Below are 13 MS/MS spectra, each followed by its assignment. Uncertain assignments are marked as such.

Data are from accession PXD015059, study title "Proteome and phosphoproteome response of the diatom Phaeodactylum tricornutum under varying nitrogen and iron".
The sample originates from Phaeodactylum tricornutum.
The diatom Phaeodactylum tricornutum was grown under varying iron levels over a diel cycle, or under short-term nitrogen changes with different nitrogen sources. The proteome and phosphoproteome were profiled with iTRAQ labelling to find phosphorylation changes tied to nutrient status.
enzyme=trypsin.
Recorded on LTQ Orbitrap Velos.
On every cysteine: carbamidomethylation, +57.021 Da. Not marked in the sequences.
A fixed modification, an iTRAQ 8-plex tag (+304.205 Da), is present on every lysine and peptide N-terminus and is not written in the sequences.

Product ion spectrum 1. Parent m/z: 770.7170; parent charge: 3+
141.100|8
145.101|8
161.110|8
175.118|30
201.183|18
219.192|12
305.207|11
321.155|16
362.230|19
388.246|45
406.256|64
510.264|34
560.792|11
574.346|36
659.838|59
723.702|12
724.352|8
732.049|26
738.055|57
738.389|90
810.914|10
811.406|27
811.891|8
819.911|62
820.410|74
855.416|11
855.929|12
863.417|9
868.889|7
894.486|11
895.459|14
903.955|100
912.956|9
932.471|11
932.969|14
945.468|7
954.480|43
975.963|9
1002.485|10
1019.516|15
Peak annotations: 175.118 (y1); 1019.516 (y10); 510.264 (y10++); 560.792 (y11++); 659.838 (y13++); 868.889 (y17++); 406.256 (b1); 574.346 (b3); 1002.485 (y10-NH3); 819.911 (y17-H3PO4++); 855.416 (y18-H3PO4++); 903.955 (y19-H3PO4++); 894.486 (b7-H3PO4); 738.055 (prec-H3PO4+++); 738.389 (prec-H3PO4+++ M+1); 820.410 (y17-H3PO4++ M+1)
Candidate: TPAPPGS(ph)PTTPSSSSTAARR (85%); another sequence or form (15%)
Modified residues: phosphorylation on S7
Molecular formula: C86[13C]7H157N29[15N]O36P
Mass error: -1.2 ppm
Species: Phaeodactylum tricornutum

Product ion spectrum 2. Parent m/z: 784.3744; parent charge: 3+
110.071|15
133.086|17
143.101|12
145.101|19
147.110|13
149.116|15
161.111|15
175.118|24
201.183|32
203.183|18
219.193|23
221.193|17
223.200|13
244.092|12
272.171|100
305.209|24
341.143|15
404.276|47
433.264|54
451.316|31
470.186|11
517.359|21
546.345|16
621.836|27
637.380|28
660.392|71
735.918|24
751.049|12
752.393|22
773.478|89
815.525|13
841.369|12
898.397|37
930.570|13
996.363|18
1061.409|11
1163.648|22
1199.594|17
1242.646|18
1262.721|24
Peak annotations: 175.118 (y1); 272.171 (y2); 470.186 (y8++); 996.363 (y9); 433.264 (b1); 546.345 (b2); 660.392 (b3); 773.478 (b4); 1242.646 (b8); 841.369 (y8-H3PO4); 898.397 (y9-H3PO4); 244.092 (internal EN); 341.143 (internal PEN); 305.209 (tag ion)
Candidate: QINLPENELGNDEAGT(ph)PR (99%)
Modified residues: phosphorylation on T16
Molecular formula: C88[13C]7H156N28[15N]O38P
Mass error: -4.0 ppm
Species: Phaeodactylum tricornutum

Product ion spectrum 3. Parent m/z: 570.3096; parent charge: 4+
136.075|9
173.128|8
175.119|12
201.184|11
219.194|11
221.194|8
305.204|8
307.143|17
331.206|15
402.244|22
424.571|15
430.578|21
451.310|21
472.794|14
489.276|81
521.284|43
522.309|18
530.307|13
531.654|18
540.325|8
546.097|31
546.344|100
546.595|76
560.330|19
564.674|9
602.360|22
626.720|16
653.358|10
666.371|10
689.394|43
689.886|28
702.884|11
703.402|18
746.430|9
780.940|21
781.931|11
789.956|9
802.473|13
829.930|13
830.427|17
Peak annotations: 175.119 (y1); 331.206 (y3); 402.244 (y4); 489.276 (y5); 602.360 (y6); 689.394 (y7); 802.473 (y8); 521.284 (b2); 560.330 (b5-H3PO4++); 689.886 (b8-H3PO4++); 746.430 (b9-H3PO4++); 789.956 (b10-H3PO4++); 829.930 (b10-H2O++); 830.427 (b10-NH3++)
Candidate: SEPS(ph)KSTALSLSAVGR (65%); SEPSKS(ph)TALSLSAVGR (25%); SEPSKST(ph)ALSLSAVGR (10%)
Positional isomers that this scan does not fully resolve.
Species: Phaeodactylum tricornutum

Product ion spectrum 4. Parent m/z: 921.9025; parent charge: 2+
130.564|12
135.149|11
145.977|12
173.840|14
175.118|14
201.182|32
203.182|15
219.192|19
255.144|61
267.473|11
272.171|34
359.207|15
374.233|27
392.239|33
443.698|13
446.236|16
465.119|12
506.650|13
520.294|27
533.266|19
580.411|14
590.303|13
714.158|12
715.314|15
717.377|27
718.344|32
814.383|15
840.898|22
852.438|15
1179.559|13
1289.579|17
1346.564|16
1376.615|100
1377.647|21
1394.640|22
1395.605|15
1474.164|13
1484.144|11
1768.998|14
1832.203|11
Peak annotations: 175.118 (y1); 272.171 (y2); 359.207 (y3); 446.236 (y4); 533.266 (y5); 718.344 (y7); 392.239 (b1); 520.294 (b2); 255.144 (y2-NH3); 717.377 (b4-H3PO4)
Candidate: SQS(ph)QYM(ox)NASSSPR (90%); SQSQY(ph)M(ox)NASSSPR (5%)
Positional isomers that this scan does not fully resolve.
Modified residues: phosphorylation on S3 and oxidation on M6
Molecular formula: C64[13C]7H116N22[15N]O30PS
Mass error: -0.9 ppm
Species: Phaeodactylum tricornutum

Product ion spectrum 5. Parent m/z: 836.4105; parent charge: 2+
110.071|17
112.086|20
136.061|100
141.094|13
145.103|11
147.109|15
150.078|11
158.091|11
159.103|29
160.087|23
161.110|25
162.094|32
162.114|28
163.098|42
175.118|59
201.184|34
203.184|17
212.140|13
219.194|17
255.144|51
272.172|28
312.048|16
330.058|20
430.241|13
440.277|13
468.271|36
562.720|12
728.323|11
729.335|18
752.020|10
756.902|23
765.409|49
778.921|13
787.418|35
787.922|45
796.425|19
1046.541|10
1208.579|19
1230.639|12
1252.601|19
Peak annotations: 175.118 (y1); 272.172 (y2); 430.241 (y4); 468.271 (b1); 158.091 (y1-NH3); 255.144 (y2-NH3); 440.277 (a1); 787.418 (prec-H3PO4++); 110.071 (immonium H); 112.086 (immonium R-NH3); 787.922 (prec-H3PO4++ M+1)
Candidate: YHNRTS(ph)VSAPR (50%); YHNRT(ph)SVSAPR (35%); another sequence or form (15%)
Positional isomers that this scan does not fully resolve.
Species: Phaeodactylum tricornutum

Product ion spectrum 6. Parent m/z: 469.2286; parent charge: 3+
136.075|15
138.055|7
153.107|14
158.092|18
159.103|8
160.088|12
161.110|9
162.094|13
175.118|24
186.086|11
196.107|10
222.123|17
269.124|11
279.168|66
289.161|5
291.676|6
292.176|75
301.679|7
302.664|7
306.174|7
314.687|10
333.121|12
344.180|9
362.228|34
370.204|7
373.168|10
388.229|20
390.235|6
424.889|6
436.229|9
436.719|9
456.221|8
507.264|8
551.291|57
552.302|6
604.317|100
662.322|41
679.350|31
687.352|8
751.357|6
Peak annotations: 175.118 (y1); 388.229 (y3); 551.291 (y4); 679.350 (y5); 362.228 (b1); 158.092 (y1-NH3); 662.322 (y5-NH3); 136.075 (immonium Y)
Candidate: GTS(ph)PQYNVR (80%); GT(ph)SPQYNVR (20%)
Positional isomers that this scan does not fully resolve.
Species: Phaeodactylum tricornutum

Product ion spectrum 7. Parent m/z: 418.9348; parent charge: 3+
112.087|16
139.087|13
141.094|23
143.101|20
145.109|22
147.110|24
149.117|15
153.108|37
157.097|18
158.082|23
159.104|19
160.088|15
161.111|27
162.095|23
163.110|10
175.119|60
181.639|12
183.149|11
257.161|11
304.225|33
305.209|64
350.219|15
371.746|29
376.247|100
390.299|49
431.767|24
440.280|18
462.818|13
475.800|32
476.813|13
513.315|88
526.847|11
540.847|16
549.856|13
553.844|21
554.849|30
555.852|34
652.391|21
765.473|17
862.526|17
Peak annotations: 175.119 (y1); 513.315 (y4); 257.161 (y4++); 440.280 (y7++); 376.247 (b1); 371.746 (b4++); 476.813 (b6++); 540.847 (b7++); 652.391 (y5-NH3); 765.473 (y6-NH3); 862.526 (y7-NH3); 431.767 (y7-NH3++); 112.087 (immonium R-NH3)
Candidate: APLRPLQR (95%)
Modified residues: only the fixed ones
Molecular formula: C49[13C]7H99N18[15N]O13
Mass error: -3.9 ppm
Species: Phaeodactylum tricornutum

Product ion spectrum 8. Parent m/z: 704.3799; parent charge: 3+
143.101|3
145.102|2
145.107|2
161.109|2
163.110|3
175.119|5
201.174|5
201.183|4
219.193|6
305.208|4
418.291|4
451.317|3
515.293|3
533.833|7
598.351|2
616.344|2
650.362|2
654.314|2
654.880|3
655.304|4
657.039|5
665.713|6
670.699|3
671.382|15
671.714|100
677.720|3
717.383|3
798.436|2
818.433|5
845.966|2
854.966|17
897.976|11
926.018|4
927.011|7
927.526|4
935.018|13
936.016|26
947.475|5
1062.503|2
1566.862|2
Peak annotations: 175.119 (y1); 418.291 (b1); 533.833 (b4++); 598.351 (b5++); 515.293 (y5-H3PO4); 616.344 (y6-H3PO4); 717.383 (y7-H3PO4); 818.433 (y8-H3PO4); 947.475 (y9-H3PO4); 1062.503 (y10-H3PO4); 798.436 (y12-H3PO4++); 671.714 (prec-H3PO4+++)
Candidate: LTKDETTTGTLS(ph)R (60%); LTKDETTTGT(ph)LSR (25%); LTKDETTT(ph)GTLSR (10%)
Positional isomers that this scan does not fully resolve.
Species: Phaeodactylum tricornutum

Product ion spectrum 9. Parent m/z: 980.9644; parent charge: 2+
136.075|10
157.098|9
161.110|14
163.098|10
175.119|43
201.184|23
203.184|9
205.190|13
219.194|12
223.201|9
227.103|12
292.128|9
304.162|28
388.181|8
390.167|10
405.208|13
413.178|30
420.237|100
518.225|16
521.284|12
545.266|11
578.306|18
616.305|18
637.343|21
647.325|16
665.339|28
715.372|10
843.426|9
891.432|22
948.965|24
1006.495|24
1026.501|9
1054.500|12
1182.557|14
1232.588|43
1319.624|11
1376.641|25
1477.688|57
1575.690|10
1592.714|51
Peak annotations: 175.119 (y1); 304.162 (y2); 405.208 (y3); 420.237 (b1); 521.284 (b2); 578.306 (b3); 665.339 (b4); 891.432 (b6); 1054.500 (b7); 1182.557 (b8); 388.181 (y3-NH3); 545.266 (y5-CH4SO); 616.305 (y6-CH4SO); 715.372 (y7-CH4SO); 843.426 (y8-CH4SO); 1006.495 (y9-CH4SO); 1232.588 (y11-CH4SO); 1319.624 (y12-CH4SO); 1376.641 (y13-CH4SO); 1477.688 (y14-CH4SO); 647.325 (b4-H2O); 637.343 (a4); 1026.501 (a7); 948.965 (prec-CH4SO++); 390.167 (internal PEY); 518.225 (internal PEYQ); 136.075 (immonium Y)
Candidate: DTGSPEYQVAGM(ox)TER (99%)
Modified residues: oxidation on M12
Molecular formula: C74[13C]7H129N22[15N]O31S
Mass error: -0.4 ppm
Species: Phaeodactylum tricornutum

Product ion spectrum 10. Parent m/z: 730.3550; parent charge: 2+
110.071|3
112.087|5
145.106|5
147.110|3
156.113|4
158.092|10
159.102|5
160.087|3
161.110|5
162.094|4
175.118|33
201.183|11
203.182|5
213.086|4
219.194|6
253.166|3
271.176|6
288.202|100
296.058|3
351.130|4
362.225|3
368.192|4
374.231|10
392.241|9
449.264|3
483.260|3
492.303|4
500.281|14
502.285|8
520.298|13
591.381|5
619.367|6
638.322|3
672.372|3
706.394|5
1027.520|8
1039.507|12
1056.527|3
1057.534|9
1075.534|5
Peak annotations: 175.118 (y1); 288.202 (y2); 500.281 (y4); 392.241 (b1); 520.298 (b2); 619.367 (b3); 706.394 (b4); 158.092 (y1-NH3); 271.176 (y2-NH3); 483.260 (y4-NH3); 502.285 (b2-H2O); 492.303 (a2); 591.381 (a3); 213.086 (internal PD); 112.087 (immonium R-NH3)
Candidate: SQVSSS(ph)PDLR (85%); SQVSS(ph)SPDLR (15%)
Positional isomers that this scan does not fully resolve.
Modified residues: phosphorylation on S6
Molecular formula: C50[13C]7H99N17[15N]O24P
Mass error: -4.7 ppm
Species: Phaeodactylum tricornutum

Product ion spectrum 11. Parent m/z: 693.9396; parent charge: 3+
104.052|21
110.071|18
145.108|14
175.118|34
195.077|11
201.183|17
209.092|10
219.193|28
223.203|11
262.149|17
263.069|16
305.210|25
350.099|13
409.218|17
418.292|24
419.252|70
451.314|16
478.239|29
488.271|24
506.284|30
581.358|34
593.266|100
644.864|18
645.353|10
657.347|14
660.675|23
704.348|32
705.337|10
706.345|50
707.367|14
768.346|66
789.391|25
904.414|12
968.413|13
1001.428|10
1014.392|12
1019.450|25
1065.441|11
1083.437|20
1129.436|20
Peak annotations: 175.118 (y1); 262.149 (y2); 409.218 (y3); 419.252 (b1); 506.284 (b2); 768.346 (b4); 1129.436 (b7); 478.239 (y4-H3PO4); 593.266 (y5-H3PO4); 706.345 (y6-H3PO4); 968.413 (y8-H3PO4); 1083.437 (y9-H3PO4); 488.271 (b2-H2O); 704.348 (b4-CH4SO); 1065.441 (b7-CH4SO); 263.069 (internal M(ox)D); 350.099 (internal SM(ox)D); 104.052 (immonium M); 305.210 (tag ion)
Candidate: NSM(ox)DMDDM(ox)LDS(ph)FSR (98%)
Modified residues: oxidation on M3, oxidation on M8 and phosphorylation on S11
Molecular formula: C72[13C]7H127N21[15N]O35PS3
Mass error: +1.5 ppm
Species: Phaeodactylum tricornutum

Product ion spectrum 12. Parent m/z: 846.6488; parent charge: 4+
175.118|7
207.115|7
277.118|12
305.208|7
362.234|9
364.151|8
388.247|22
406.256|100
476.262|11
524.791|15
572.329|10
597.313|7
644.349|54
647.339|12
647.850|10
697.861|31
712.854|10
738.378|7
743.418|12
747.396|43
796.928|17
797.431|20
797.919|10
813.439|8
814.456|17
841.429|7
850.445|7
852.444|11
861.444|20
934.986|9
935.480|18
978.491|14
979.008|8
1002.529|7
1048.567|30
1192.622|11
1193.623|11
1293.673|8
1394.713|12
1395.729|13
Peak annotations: 175.118 (y1); 644.349 (y5); 743.418 (y6); 814.456 (y7); 476.262 (y8++); 1048.567 (y9); 524.791 (y9++); 1192.622 (y11); 1293.673 (y12); 647.339 (y12++); 1394.713 (y13); 697.861 (y13++); 747.396 (y14++); 796.928 (y15++); 861.444 (y16++); 934.986 (y17++); 978.491 (y18++); 406.256 (b1); 797.431 (y7-NH3); 852.444 (y16-H2O++); 572.329 (b3-H3PO4); 277.118 (internal FE); 364.151 (internal ESF); 935.480 (y17++ M+1); 1193.623 (y11 M+1)
Candidate: TPS(ph)PTNSDDESFEVVTTGSPHAVPSWVR (85%); T(ph)PSPTNSDDESFEVVTTGSPHAVPSWVR (5%); TPSPTNS(ph)DDESFEVVTTGSPHAVPSWVR (5%)
Positional isomers that this scan does not fully resolve.
Modified residues: phosphorylation on S3
Molecular formula: C137[13C]7H220N38[15N]O53P
Mass error: -0.0 ppm
Species: Phaeodactylum tricornutum

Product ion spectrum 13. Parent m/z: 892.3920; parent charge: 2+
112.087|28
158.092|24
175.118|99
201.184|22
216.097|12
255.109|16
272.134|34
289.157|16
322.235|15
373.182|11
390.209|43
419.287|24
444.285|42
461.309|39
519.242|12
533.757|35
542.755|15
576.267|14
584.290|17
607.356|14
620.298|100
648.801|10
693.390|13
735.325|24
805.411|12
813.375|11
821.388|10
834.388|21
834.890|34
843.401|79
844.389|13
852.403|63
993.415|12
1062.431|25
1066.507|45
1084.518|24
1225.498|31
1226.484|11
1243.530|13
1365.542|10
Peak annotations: 175.118 (y1); 289.157 (y2); 390.209 (y3); 519.242 (y4); 620.298 (y5); 735.325 (y6); 993.415 (y8); 461.309 (b1); 158.092 (y1-NH3); 272.134 (y2-NH3); 373.182 (y3-NH3); 1062.431 (y9-H3PO4); 1225.498 (y10-H3PO4); 607.356 (b2-NH3); 693.390 (b3-H3PO4); 1066.507 (b6-H3PO4); 533.757 (b6-H3PO4++); 584.290 (b7-H3PO4++); 648.801 (b8-H3PO4++); 843.401 (prec-H3PO4++); 216.097 (internal TN); 112.087 (immonium R-NH3)
Candidate: RYS(ph)EEDTETNR (99%)
Modified residues: phosphorylation on S3
Molecular formula: C62[13C]7H111N21[15N]O31P
Mass error: -1.9 ppm
Species: Phaeodactylum tricornutum